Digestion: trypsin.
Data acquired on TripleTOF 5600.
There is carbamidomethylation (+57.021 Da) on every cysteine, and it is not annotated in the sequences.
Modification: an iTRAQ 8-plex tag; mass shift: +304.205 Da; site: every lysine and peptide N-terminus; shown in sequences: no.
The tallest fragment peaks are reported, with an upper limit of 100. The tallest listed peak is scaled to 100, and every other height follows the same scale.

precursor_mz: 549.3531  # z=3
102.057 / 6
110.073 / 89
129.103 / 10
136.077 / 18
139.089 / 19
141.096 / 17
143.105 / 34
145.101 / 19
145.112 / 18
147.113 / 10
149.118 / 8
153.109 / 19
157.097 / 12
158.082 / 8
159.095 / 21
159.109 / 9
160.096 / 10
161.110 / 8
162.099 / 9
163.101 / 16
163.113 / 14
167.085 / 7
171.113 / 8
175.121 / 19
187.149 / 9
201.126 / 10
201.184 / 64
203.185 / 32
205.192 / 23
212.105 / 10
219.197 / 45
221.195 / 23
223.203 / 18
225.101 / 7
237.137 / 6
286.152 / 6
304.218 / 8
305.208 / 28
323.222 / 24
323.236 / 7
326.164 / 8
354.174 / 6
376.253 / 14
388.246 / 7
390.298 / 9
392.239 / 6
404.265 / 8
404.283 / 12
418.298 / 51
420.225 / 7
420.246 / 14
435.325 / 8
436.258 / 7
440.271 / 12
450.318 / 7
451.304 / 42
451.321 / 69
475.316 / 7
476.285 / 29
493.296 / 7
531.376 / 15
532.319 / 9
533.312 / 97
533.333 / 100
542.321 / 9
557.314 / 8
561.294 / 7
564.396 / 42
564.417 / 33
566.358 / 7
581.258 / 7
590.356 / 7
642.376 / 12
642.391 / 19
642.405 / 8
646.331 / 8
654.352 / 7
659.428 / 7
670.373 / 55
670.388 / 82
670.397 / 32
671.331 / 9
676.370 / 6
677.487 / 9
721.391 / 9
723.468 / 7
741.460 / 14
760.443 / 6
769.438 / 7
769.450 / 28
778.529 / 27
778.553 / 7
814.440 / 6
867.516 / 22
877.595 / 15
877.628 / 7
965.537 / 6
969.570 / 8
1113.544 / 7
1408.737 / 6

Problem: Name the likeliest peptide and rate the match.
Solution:
#1 LDHVVTIIK - 0.99

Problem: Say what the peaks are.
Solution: 110.073: imm H, 390.298: a(1), 418.298: b(1), 451.321: y(1), 476.285: b(6)-H2O 2+, 533.333: b(2), 564.396: y(2), 642.391: a(3), 670.388: b(3), 677.487: y(3), 741.460: a(4), 769.450: b(4), 778.529: y(4), 877.595: y(5), 969.570: b(6)

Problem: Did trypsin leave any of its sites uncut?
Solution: None were missed.